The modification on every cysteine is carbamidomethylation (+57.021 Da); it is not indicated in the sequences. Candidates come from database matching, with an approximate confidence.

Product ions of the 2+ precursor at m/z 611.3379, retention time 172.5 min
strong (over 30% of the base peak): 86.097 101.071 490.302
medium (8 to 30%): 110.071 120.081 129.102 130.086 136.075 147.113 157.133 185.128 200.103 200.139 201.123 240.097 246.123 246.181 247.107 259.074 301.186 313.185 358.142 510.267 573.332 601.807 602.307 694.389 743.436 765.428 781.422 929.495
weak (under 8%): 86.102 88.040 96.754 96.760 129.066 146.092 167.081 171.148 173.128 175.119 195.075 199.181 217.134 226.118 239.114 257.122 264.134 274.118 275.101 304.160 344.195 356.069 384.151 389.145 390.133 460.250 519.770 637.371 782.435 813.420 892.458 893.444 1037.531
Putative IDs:
  IAQQSGFPFVK	99%
Elemental formula: C58H88N14O15 | Calculated monoisotopic mass: 1220.6554 Da | Precursor error: +4.8 ppm | Share of listed intensity explained: 58% | Protein match: Vesicle-fusing ATPase (TRIADDRAFT_22168, B3RRZ0)
Matched peaks:
m/z 86.097: immonium L/I
m/z 101.071: immonium Q
m/z 120.081: immonium F
m/z 129.102: y1-H2O
m/z 130.086: y1-NH3
m/z 147.113: y1
m/z 157.133: a2
m/z 185.128: b2
m/z 200.103: internal AQ
m/z 246.181: y2
m/z 257.122: internal QQ
m/z 313.185: b3
m/z 344.195: internal PFV
m/z 490.302: y4
m/z 510.267: b5-H2O
m/z 637.371: y5
m/z 694.389: y6
m/z 781.422: y7
m/z 892.458: y8-NH3
m/z 1037.531: y9

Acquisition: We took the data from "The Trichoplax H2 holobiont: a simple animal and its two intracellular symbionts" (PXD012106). The sample originates from Trichoplax sp. H2. Sample conditions: material: whole animals. Digestion of the proteins employed trypsin. Instrument = Q Exactive; fragmentation = HCD.